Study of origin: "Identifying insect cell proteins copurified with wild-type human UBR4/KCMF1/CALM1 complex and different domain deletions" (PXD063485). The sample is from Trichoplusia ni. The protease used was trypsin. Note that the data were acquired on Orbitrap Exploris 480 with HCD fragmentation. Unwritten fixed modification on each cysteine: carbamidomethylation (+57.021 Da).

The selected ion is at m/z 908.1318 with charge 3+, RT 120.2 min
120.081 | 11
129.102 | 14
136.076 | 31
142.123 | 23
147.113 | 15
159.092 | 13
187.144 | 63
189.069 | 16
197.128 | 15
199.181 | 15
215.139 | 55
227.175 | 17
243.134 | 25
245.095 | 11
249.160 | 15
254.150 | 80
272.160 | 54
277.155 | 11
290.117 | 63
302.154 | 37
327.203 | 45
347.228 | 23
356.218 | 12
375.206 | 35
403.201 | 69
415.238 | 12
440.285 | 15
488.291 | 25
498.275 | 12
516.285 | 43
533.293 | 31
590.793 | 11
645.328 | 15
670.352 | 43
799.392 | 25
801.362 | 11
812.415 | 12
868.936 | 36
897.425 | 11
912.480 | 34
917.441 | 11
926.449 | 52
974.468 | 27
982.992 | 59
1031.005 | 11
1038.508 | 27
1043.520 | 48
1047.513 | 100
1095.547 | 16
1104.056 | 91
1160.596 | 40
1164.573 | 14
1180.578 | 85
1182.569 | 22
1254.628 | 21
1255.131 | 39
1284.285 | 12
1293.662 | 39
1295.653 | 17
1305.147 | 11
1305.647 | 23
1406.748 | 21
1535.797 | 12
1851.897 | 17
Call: ITGMLLEIDNSELLHMLEHGESLK - 0.99
Molecular formula: C118H196N30O39S2
Monoisotopic mass: 2721.3717 Da
Share of listed intensity explained: 83%
Cleavages seen: 20 of 23
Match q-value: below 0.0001
From protein: Polyadenylate-binding protein (LOC113496349, A0A7E5VT50)
Residues: 565-588
Species: Trichoplusia ni
Observed mass: 2721.374 Da
Order not fixed by the main ion series: N10-S11, G20-E21, S22-L23
Peaks accounted for: 129.10 y(1)-H2O | 147.11 y(1) | 187.14 a(2) | 189.07 internal GM | 197.13 b(2)-H2O | 199.18 internal LL-CO | 215.14 b(2) | 227.18 internal LL | 243.13 internal LE | 254.15 b(3)-H2O | 272.16 b(3) | 290.12 internal TGM | 302.15 internal GML | 347.23 y(3) | 356.22 internal LLE | 375.21 a(4) | 403.20 b(4) | 415.24 internal GMLL | 488.29 a(5) | 498.28 b(5)-H2O | 516.29 b(5) | 533.29 y(5) | 590.79 y(10)++ | 670.35 y(6) | 799.39 y(7) | 868.94 y(15)++ | 912.48 y(8) | 917.44 y(16)-H2O++ | 926.45 y(16)++ | 982.99 y(17)++ | 1038.51 y(18)-H2O++ | 1043.52 y(9) | 1047.51 y(18)++ | 1095.55 b(19)++ | 1104.06 y(19)++ | 1160.60 y(20)++ | 1180.58 y(10) | 1254.63 y(22)++ | 1255.13 y(22)++ iso1 | 1293.66 y(11) | 1305.15 y(23)++ | 1305.65 y(23)++ iso1 | 1406.75 y(12) | 1535.80 y(13) | 1851.90 y(16)